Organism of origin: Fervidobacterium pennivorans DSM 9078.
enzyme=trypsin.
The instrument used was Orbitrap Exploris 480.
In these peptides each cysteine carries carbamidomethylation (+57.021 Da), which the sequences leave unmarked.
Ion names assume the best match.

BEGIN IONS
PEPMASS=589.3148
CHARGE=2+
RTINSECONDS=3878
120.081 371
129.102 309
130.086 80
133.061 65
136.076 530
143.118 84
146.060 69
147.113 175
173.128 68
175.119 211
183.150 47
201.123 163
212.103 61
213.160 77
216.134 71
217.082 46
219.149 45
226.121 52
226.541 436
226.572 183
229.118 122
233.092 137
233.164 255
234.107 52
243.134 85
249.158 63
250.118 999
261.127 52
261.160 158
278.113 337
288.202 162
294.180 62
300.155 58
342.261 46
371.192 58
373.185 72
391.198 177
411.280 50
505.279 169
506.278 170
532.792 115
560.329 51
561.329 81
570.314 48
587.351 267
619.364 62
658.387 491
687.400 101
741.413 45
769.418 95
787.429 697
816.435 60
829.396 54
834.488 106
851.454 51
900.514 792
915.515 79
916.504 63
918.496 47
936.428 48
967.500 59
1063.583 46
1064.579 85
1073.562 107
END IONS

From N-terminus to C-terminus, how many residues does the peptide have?
10 amino acid residues.

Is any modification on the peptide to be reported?
No reportable modification.

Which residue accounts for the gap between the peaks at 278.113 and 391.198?
Measured gap 113.085 versus residue mass 113.084: a match to leucine or isoleucine (L/I).

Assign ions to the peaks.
{"175.119": "y1 +R", "288.202": "y2 +L", "587.351": "y5 +GIE", "294.180": "y5 2+", "658.387": "y6 +A", "787.429": "y7 +E", "900.514": "y8 +L", "1063.583": "y9 +Y", "278.113": "b2 +NY", "391.198": "b3 +L", "769.418": "y7-H2O", "373.185": "b3-H2O", "250.118": "a2", "243.134": "internal-LE", "300.155": "internal-GIE", "371.192": "internal-LEAG", "136.076": "imm. Y"}

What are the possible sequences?
NYLEAGIELR [0.99]

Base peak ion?
At m/z 250.118: a2, corresponding to the first 2 residues (NY), charge 1+, minus CO.